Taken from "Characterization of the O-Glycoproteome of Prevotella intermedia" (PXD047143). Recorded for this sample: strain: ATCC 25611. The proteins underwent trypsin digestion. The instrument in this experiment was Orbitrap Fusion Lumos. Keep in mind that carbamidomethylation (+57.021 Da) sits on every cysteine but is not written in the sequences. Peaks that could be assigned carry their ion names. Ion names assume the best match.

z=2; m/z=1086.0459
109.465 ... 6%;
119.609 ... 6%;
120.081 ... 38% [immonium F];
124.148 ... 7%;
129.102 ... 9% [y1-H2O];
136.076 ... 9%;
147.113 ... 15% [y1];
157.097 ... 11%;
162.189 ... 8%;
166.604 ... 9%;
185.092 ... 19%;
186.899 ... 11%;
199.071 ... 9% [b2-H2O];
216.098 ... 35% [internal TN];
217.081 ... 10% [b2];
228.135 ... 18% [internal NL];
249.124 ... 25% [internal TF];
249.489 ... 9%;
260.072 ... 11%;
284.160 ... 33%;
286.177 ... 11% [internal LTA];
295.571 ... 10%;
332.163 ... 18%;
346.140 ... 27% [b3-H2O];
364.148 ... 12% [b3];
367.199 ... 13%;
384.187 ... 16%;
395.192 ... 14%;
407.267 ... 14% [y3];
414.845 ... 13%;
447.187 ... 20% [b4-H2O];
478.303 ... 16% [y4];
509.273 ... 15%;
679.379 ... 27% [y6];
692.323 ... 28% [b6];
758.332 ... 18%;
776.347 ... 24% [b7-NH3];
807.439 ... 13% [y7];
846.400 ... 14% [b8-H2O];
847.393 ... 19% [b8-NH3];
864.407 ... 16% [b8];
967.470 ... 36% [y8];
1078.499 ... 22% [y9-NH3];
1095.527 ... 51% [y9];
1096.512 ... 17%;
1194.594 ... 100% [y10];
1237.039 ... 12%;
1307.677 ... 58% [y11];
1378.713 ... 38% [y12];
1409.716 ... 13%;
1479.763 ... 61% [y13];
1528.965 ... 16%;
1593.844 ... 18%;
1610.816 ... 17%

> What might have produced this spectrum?
DTFTNLTAIVQCQSNAFIK
Estimated probability: 99%

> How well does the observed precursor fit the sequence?
+2.0 ppm, based on a calculated m/z of 1086.0437.